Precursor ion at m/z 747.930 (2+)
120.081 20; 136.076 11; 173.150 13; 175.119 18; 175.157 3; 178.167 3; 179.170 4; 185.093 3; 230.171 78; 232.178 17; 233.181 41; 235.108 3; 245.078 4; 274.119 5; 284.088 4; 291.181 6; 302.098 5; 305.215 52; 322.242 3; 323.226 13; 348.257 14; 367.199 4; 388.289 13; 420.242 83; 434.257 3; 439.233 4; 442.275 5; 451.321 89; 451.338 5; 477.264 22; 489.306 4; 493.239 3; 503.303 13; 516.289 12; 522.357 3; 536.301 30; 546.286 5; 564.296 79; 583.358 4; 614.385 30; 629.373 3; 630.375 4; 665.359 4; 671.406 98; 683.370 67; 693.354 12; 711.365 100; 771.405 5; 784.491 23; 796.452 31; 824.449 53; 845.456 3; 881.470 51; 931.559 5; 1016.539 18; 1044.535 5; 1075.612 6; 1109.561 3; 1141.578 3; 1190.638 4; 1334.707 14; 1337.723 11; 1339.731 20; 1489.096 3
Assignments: 120.081 = Imm-F, 136.076 = Imm-Y, 235.108 = SF internal, 305.215 = whole tag, 420.242 = b1+, 451.321 = y1+, 477.264 = b2+, 536.301 = a3+, 546.286 = b3-H2O+, 564.296 = b3+, 614.385 = y2+, 671.406 = y3+, 683.370 = a4+, 693.354 = b4-H2O+, 711.365 = b4+, 784.491 = y4+, 796.452 = a5+, 824.449 = b5+, 881.470 = b6+, 931.559 = y5+, 1016.539 = a7+, 1044.535 = b7+, 1075.612 = y7+
Rank 1: (+304.21)-DGSFIGYK(+304.21) (confidence 0.99)
Theoretical neutral mass: 1493.8375 Da
Intensity explained: 70%
Bond coverage: 7 of 7
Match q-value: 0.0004
Order not fixed by the main ion series: none

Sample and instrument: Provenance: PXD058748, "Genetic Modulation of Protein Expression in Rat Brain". The biological source of the sample is Rattus norvegicus. Proteins were proteolysed with trypsin. The mass spectrometer used was Orbitrap Fusion, with HCD as the fragmentation method.